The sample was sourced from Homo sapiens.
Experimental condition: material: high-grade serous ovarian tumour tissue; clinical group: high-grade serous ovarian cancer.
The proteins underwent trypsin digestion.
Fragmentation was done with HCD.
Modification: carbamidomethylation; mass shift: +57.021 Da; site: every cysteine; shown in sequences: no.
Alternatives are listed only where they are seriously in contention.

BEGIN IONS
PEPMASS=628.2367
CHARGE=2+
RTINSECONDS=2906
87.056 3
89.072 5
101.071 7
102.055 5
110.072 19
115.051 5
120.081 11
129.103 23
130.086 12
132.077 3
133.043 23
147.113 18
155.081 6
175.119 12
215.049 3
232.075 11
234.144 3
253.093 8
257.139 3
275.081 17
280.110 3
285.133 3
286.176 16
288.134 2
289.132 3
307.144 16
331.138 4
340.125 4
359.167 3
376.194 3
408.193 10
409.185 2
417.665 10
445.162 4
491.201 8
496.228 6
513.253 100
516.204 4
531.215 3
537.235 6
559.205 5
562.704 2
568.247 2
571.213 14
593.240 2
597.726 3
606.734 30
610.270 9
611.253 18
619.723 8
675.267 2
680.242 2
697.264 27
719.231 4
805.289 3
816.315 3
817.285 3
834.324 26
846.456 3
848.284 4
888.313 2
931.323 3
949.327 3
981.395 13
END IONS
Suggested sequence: [+43.0058]-ACFHCETCK
Assignment confidence: 99%
Calculated mass: 1254.4580 Da | Precursor mass error: +0.7 ppm | Intensity explained: 54% | Bond coverage: 8 of 8 | Organism: Homo sapiens
Fragment annotation:
a1 87.056
E immonium 102.055
H immonium 110.072
b1 115.051
F immonium 120.081
y1-H2O 129.103
y1-NH3 130.086
C(cam) immonium 133.043
y1 147.113
internal FH-CO 257.139
b2 275.081
b4++ 280.110
internal FH 285.133
y2-H2O 289.132
y2 307.144
y5-H2O++ 340.125
y3 408.193
y6++ 417.665
internal CFH 445.162
y7++ 491.201
a4 531.215
y4 537.235
b4 559.205
y8-NH3++ 562.704
y8++ 571.213
precursor-NH3++ 619.723
y5-NH3 680.242
y5 697.264
b5 719.231
y6-H2O 816.315
y6-NH3 817.285
y6 834.324
b6 848.284
b7-H2O 931.323
b7 949.327
y7 981.395